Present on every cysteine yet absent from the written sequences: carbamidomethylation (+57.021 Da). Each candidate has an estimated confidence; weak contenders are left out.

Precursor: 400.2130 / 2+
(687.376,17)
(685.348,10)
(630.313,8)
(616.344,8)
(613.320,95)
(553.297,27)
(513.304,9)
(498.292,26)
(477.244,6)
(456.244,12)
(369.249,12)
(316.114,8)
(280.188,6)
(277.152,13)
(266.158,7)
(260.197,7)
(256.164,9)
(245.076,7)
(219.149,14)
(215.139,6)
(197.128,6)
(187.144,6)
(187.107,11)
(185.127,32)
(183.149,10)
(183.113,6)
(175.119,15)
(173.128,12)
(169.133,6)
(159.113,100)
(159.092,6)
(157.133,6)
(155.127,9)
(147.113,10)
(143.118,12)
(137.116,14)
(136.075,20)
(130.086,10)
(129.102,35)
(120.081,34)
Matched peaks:
185.127	y1 +R[+10.0083]
369.249	y3 +AL
498.292	y4 +E
613.320	y5 +D
187.107	b2 +SV
159.113	a2
245.076	internal DE
316.114	internal DEA
Matches:
1) SVDEALR[+10.0083]: 95%
Modified residues: a heavy SILAC label on R7
Theoretical neutral mass: 798.4111 Da
Error: +0.4 ppm
Explained intensity: 44%
Bonds covered: 4 of 6
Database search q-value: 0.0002
Order taken from the database: S1-V2, A5-L6

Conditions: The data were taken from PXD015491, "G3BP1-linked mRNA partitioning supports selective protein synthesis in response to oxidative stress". The sample derives from Homo sapiens. Recorded for this sample: strain: PC-3; material: cells; extract: streptavidin pull-down of APEX-biotinylated proteins; silac mix: light empty-vector APEX control and heavy APEX-G3BP1. Digestion of the proteins employed trypsin. Instrument = Orbitrap Fusion Lumos; fragmentation = HCD.